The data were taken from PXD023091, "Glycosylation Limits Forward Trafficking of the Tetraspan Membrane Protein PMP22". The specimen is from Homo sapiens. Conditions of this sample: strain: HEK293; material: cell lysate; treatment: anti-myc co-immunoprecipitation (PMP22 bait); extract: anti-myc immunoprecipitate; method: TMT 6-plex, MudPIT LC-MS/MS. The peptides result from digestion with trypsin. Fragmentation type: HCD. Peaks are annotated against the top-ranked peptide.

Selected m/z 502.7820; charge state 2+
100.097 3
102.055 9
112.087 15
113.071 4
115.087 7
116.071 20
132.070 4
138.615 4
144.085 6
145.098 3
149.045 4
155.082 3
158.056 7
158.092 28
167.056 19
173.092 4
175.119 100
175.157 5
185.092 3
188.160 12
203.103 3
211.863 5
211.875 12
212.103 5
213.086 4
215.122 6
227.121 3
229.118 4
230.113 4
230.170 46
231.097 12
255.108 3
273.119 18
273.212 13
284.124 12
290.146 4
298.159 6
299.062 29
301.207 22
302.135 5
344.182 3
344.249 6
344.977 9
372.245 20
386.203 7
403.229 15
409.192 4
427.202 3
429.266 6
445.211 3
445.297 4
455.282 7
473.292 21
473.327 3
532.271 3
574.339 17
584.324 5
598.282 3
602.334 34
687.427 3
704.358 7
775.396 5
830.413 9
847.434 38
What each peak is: 175.119 = y1; 230.170 = cleaved tag; 602.334 = b4; 158.092 = y1-NH3; 301.207 = b1; 473.292 = b3; 372.245 = b2; 273.119 = y2-NH3; 574.339 = a4; 112.087 = R-NH3 immonium; 403.229 = y3; 273.212 = a1; 284.124 = int(ATE-H2O); 231.097 = int(TE); 102.055 = E immonium; 455.282 = b3-H2O; 386.203 = y3-NH3; 704.358 = y6; 344.249 = a2; 584.324 = b4-H2O; 302.135 = int(ATE); 213.086 = int(TE-H2O); 290.146 = y2; 229.118 = int(LD); 445.297 = a3; 173.092 = int(AT); 155.082 = int(AT-H2O); 344.182 = int(TEL); 203.103 = int(TE-CO); 145.098 = int(AT-CO); 532.271 = y4
Top candidate: [+229.1629]-AATELDR
Certainty: confident
Monoisotopic mass: 1003.5501 Da
Error: -0.7 ppm
Cleavages seen: 6 of 6
From protein: RPA-related protein RADX (RADX, Q6NSI4)
Taxon: Homo sapiens
Order not shown by the fragments: none